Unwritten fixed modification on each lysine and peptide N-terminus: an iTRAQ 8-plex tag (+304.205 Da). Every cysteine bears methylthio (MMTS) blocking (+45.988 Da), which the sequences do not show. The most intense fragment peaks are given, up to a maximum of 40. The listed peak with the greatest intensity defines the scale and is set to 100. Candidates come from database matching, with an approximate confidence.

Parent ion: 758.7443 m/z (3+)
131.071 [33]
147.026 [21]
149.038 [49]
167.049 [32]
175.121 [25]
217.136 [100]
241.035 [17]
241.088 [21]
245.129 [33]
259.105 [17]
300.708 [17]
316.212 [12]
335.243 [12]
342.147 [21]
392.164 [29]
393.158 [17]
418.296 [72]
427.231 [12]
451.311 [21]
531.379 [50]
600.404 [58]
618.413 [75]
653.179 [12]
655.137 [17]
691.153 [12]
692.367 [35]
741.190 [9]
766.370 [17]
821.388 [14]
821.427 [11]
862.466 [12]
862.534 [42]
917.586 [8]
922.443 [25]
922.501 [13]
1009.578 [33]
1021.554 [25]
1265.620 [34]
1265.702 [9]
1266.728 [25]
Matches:
1) LLSPFM(ox)PFVTEELFQR 99%
Modifications: oxidation on M6
Monoisotopic mass: 2273.2073 Da
Bond coverage: 8 of 15
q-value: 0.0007
Source protein: Valine--tRNA ligase (VARS1, P26640)
Taxon: Homo sapiens
Observed mass: 2273.211 Da
Order not shown by the fragments: P4-F5, P7-T10, E12-Q15
Assigned peaks: 175.121 y1, 392.164 int(PFM(ox)), 418.296 b1, 531.379 b2, 600.404 b3-H2O, 618.413 b3, 692.367 y5, 821.427 y6, 862.534 b5, 1009.578 b6

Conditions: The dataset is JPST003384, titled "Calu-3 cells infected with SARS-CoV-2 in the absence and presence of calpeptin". Species of origin: Homo sapiens. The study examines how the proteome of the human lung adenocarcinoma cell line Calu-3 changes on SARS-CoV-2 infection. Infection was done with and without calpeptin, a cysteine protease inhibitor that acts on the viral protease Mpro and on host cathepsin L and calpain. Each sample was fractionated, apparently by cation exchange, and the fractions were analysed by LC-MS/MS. Experimental condition: strain: Calu-3; material: cells. The proteins underwent trypsin digestion. Note that the instrument was TripleTOF 5600.